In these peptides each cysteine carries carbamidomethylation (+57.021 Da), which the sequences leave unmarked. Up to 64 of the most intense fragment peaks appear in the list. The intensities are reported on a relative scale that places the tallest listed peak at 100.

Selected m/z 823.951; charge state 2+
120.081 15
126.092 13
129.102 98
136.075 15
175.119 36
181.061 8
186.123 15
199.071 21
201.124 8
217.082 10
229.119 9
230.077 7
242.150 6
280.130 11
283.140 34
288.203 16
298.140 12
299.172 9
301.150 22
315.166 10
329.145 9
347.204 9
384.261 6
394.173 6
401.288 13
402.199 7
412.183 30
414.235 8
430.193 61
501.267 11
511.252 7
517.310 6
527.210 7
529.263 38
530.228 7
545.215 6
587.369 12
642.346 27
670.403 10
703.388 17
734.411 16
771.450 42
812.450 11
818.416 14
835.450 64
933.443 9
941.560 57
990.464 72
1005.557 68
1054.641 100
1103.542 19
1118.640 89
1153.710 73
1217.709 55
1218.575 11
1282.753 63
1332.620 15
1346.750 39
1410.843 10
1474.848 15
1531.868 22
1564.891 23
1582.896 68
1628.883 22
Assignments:
  175.119 y1 +R
  288.203 y2 +L
  401.288 y3 +L
  587.369 y4 +W
  835.450 y6 +TM[Oxidation]
  1005.557 y7 +K[Acetyl]
  1118.640 y8 +L
  1217.709 y9 +V
  1346.750 y10 +E
  1474.848 y11 +K
  1531.868 y12 +G
  301.150 b3 +N[Deamidated]GK
  430.193 b4 +E
  529.263 b5 +V
  642.346 b6 +L
  812.450 b7 +K[Acetyl]
  384.261 y3-17
  670.403 y5-64
  771.450 y6-64
  818.416 y6-17
  941.560 y7-64
  1054.641 y8-64
  1153.710 y9-64
  1282.753 y10-64
  1410.843 y11-64
  283.140 b3-18
  412.183 b4-18
  511.252 b5-18
  402.199 a4
  501.267 a5
  186.123 int GK
  201.124 int EV-28
  229.119 int EV
  315.166 int GKE
  414.235 int GKEV
  126.092 K(ac)-17 immonium
Candidate: N[Deamidated]GKEVLK[Acetyl]TM[Oxidation]WLLR
Confidence: probable, 90%
Alternatives: none in contention
PTMs: deamidation on N1, acetylation on K7 and oxidation on M9; Monoisotopic mass: 1645.8862 Da; Cleavages seen: 11 of 12; Species: Gallus gallus; Precursor neutral mass: 1645.887 Da

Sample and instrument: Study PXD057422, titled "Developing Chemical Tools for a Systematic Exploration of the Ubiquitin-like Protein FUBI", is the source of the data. The specimen is from Homo sapiens. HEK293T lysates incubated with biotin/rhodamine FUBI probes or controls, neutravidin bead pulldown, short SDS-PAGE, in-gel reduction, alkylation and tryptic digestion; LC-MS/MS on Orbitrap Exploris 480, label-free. Conditions of this sample: strain: HEK293T; material: cell lysate pulldown; extract: neutravidin affinity pulldown. The digest was prepared with trypsin. Instrument for these spectra: Orbitrap Exploris 480. The peak lists were processed by MaxQuant, which moves fragments of known charge to their 1+ m/z.